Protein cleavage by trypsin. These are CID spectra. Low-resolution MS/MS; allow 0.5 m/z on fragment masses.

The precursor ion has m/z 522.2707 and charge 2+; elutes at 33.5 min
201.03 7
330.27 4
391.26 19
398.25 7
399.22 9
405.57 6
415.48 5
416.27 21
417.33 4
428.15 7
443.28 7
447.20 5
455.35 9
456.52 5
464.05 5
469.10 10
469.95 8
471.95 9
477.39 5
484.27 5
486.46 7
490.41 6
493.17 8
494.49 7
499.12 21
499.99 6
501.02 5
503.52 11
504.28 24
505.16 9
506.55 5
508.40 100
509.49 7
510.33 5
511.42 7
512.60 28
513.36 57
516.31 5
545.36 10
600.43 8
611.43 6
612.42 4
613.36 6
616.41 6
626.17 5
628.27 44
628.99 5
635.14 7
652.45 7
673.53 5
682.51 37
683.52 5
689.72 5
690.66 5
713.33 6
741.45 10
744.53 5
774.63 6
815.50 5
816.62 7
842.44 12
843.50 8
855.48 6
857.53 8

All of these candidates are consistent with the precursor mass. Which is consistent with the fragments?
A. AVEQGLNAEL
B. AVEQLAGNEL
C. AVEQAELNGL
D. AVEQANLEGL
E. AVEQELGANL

C

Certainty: near certain
Assignments:
y4: 416.27
y5: 545.36
y6: 616.41
b4: 428.15
b6: 628.27
b7: 741.45
y4-H2O: 398.25
y4-NH3: 399.22
p-H2O++: 513.36
y4 iso1: 417.33